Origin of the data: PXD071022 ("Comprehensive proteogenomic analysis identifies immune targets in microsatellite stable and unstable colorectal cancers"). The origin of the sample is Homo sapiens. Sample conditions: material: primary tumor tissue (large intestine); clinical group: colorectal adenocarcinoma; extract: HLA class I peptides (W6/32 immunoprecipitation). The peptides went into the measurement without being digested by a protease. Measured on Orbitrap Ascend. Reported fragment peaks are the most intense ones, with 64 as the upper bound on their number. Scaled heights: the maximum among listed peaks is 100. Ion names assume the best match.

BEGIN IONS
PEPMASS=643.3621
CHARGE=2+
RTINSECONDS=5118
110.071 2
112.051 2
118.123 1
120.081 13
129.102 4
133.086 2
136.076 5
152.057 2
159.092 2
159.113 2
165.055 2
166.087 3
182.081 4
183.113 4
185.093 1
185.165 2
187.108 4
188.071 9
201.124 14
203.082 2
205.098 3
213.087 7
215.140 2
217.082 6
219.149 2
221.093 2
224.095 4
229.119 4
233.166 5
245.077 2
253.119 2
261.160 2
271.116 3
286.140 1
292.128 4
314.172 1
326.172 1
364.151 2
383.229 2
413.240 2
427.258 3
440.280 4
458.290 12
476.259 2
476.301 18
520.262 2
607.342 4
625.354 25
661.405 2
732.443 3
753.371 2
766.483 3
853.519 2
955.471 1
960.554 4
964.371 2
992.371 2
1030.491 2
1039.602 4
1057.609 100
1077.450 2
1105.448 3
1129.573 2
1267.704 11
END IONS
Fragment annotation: 159.092 -> imm. W, 201.124 -> a2, 205.098 -> y1, 229.119 -> b2, 292.128 -> y2, 326.172 -> b3, 661.405 -> y5, 732.443 -> y6, 960.554 -> y8, 1039.602 -> y9-H2O, 1057.609 -> y9
Suggested sequence: EVPDIAKKLSW, moderate; or PDIAKKLSWVE, very weak
The fragments do not clearly separate these candidates.
Neutral mass: 1284.710 Da